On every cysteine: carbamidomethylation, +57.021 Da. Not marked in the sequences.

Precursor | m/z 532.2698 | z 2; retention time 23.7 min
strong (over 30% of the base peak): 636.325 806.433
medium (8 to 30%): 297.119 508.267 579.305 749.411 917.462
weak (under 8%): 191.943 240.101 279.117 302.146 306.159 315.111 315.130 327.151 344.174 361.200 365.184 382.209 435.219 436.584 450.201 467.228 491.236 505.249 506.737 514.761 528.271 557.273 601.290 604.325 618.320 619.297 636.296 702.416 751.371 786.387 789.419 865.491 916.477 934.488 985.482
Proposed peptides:
#1 EQGIGAFWR (99%)
PTMs: none
Formula: C49H70N14O13
Theoretical neutral mass: 1062.5247 Da
Cleavages seen: 7 of 8
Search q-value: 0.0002
Neutral mass: 1062.525 Da
Interpreted peaks: y2 361.200; y3 508.267; y4 579.305; y5 636.325; y6 749.411; y7 806.433; y8 934.488; b3 315.130; y2-NH3 344.174; y3-NH3 491.236; y5-NH3 619.297; y8-NH3 917.462; b2-H2O 240.101; b3-H2O 297.119; b5-H2O 467.228

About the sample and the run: The digesting enzyme was trypsin. The instrument in this experiment was timsTOF Pro.